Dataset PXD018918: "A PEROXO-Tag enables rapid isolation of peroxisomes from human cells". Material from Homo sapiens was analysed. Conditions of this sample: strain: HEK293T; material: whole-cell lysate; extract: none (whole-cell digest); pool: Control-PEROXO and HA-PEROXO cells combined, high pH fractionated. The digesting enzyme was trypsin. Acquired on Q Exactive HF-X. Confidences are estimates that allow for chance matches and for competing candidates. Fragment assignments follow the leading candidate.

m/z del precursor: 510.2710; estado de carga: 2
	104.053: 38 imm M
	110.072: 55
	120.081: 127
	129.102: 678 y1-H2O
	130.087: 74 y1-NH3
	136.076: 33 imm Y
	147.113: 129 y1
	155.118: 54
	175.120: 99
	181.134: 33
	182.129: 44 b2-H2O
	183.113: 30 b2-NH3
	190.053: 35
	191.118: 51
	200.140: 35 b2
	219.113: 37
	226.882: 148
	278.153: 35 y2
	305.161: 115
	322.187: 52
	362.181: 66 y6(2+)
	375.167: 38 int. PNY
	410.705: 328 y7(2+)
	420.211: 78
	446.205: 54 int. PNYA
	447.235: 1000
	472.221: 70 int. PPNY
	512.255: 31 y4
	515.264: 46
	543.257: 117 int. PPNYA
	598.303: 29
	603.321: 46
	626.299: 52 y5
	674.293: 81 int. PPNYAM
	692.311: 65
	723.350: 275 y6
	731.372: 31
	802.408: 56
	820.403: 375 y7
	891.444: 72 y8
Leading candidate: KAPPNYAMK
Reliability: confident
Calculated mass: 1018.5270 Da | Precursor mass error: +0.5 ppm | Explained intensity: 55% | Backbone bonds with an ion: 7 of 8 | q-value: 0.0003 | Source protein: RNA polymerase-associated protein RTF1 homolog (RTF1, Q92541) | Protein's organism: Homo sapiens | Precursor neutral mass: 1018.527 Da